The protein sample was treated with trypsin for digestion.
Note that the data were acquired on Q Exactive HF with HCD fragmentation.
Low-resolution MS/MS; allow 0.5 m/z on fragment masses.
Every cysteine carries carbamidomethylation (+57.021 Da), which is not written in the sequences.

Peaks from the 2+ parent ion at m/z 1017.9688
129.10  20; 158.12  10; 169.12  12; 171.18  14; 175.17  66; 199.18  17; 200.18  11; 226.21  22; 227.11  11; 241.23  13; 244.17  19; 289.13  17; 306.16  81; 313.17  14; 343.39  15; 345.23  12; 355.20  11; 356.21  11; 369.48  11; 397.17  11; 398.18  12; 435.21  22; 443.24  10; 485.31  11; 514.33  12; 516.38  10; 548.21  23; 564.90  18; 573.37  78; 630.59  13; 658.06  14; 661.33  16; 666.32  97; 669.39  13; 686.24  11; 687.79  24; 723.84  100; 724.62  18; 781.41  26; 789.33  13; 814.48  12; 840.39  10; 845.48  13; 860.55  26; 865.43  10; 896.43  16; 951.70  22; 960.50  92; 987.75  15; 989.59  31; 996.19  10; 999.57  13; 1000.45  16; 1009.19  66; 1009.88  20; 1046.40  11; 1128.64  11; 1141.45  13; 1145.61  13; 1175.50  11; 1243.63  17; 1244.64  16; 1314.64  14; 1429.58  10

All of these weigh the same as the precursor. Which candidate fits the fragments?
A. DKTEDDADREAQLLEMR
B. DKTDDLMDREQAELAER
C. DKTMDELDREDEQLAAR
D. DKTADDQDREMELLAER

A fits best. Count of matched b and y ions: 23 for A, 6 for B, 8 for C and 7 for D.

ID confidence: 0.99
Fragment ions: 158.12 = y1-NH3; 175.17 = y1; 226.21 = b2-H2O; 244.17 = b2; 289.13 = y2-NH3; 306.16 = y2; 345.23 = b3; 435.21 = y3; 548.21 = y4; 573.37 = y9 2+; 661.33 = y5; 666.32 = y11 2+; 686.24 = b6-H2O; 687.79 = b12 2+; 723.84 = y12 2+; 781.41 = y13 2+; 789.33 = y6; 860.55 = y7; 865.43 = b15 2+; 896.43 = y15 2+; 960.50 = y16 2+; 989.59 = y8; 1009.19 = prec-H2O 2+; 1046.40 = b9; 1128.64 = y9-NH3; 1145.61 = y9; 1175.50 = b10; 1243.63 = y10-NH3; 1244.64 = y10-NH3 iso1; 1314.64 = y11-NH3